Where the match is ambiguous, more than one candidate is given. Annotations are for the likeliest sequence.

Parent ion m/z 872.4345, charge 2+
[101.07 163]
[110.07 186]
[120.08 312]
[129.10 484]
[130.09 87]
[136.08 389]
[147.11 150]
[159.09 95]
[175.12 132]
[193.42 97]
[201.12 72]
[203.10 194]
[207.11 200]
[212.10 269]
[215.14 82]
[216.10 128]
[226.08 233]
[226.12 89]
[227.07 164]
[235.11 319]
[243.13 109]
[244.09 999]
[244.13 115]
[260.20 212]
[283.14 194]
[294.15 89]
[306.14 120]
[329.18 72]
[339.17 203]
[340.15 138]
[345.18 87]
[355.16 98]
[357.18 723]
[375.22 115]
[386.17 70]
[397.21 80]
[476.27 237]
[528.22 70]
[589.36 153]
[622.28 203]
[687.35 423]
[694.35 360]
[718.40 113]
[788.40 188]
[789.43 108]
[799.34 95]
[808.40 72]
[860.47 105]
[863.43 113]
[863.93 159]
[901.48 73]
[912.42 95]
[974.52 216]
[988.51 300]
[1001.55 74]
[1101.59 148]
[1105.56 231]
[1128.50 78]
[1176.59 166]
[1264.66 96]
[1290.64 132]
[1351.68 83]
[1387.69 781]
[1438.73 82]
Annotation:
- a1, 101.07
- int(PN), 212.10
- int(IT), 215.14
- a2, 216.10
- b2-H2O, 226.08
- b2-NH3, 227.07
- int(EI), 243.13
- b2, 244.09
- int(DK), 244.13
- y2, 260.20
- int(PNA), 283.14
- a3, 329.18
- b3-H2O, 339.17
- b3-NH3, 340.15
- int(TDK), 345.18
- b3, 357.18
- y3, 375.22
- int(NAAE), 386.17
- y4, 476.27
- int(PNAMN), 528.22
- y5, 589.36
- b6-NH3, 622.28
- y13^2+, 694.35
- y6, 718.40
- y7, 789.43
- y15^2+, 808.40
- y8, 860.47
- parent-H2O^2+, 863.43
- parent-H2O^2+ iso1, 863.93
- y9, 974.52
- y10, 1105.56
- y11, 1176.59
- y12, 1290.64
- y13, 1387.69
Proposed sequence: QDLPNAMNAAEITDKL 99%
Modifications: none; Theoretical neutral mass: 1742.8509 Da; Mass error: +2.0 ppm; Neutral mass: 1742.854 Da; Residues whose order the peaks leave open: K15-L16

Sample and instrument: Sample origin: Homo sapiens. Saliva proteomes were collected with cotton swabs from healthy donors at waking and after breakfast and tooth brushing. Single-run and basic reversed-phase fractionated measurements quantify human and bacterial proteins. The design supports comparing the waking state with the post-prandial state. Sample details: material: saliva; clinical group: healthy; fraction: 5. Fragmentation mode: HCD.